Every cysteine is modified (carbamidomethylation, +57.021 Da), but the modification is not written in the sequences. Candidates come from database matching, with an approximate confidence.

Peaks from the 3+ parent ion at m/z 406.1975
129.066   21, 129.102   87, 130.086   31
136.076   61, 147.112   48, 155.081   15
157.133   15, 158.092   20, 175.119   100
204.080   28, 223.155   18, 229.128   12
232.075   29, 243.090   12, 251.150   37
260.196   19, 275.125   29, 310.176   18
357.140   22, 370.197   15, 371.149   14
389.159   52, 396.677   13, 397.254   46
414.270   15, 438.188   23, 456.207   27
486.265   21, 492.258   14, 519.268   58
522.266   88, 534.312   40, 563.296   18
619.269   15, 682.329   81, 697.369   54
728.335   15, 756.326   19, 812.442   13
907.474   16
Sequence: M(+15.99)GSEVYHHLK (confident, 99%)
Molecular formula: C53H81N15O16S
Calculated mass: 1215.5706 Da
Error: +0.0 ppm
Share of listed intensity explained: 40%
Neutral mass: 1215.571 Da
Stretches of unproven order: M1-V5
Fragment matches:
147.11,y1
260.20,y2
397.25,y3
534.31,y4
697.37,y5
129.10,y1-H2O
130.09,y1-NH3
907.47,y7-H2O
357.14,b4-CH4SO
456.21,b5-CH4SO
619.27,b6-CH4SO
756.33,b7-CH4SO
438.19,internal YHH
136.08,imm. Y

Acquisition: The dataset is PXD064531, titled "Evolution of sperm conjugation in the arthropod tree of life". Recorded for this sample: organism: Cuerna striata; material: spermatostyles (pooled from several males); extract: SDS-PAGE gel slice, in-gel tryptic digest; fraction: gel slice 4. The digesting enzyme was trypsin. Spectra from Orbitrap Fusion Lumos.